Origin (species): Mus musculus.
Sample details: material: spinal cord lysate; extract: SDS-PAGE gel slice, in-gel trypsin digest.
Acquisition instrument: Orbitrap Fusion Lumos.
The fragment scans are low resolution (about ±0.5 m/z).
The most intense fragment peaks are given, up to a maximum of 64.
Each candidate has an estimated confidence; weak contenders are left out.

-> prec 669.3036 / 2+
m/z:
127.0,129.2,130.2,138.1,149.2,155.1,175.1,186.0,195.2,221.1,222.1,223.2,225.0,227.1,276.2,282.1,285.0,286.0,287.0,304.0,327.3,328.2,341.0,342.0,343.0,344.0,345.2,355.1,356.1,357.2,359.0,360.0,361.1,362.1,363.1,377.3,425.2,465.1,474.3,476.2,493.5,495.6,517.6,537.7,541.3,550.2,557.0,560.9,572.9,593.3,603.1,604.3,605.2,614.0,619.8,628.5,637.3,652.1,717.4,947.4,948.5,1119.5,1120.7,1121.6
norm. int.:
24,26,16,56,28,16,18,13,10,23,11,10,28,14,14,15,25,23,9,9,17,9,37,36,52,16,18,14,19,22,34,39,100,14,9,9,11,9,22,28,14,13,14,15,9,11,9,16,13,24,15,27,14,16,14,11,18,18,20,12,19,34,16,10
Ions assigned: {"175.1": "y(1)", "304.0": "y(2)", "361.1": "y(3)", "476.2": "y(4)", "604.3": "y(5)", "717.4": "y(6)", "359.0": "y(6)++", "947.4": "y(8)", "1119.5": "y(10)", "276.2": "b(3)", "474.3": "y(8)++ or b(5)-H2O", "362.1": "y(3) 13C", "605.2": "y(5) 13C", "1120.7": "y(10) 13C"}
ID: AM[Oxidation]GDTEIKDGER (0.99)
Modifications: oxidation on M2
Elemental formula: C52H88N16O23S
Bonds covered: 9 of 11
Taxon: Mus musculus
Stretches of unproven order: A1-M2, T5-E6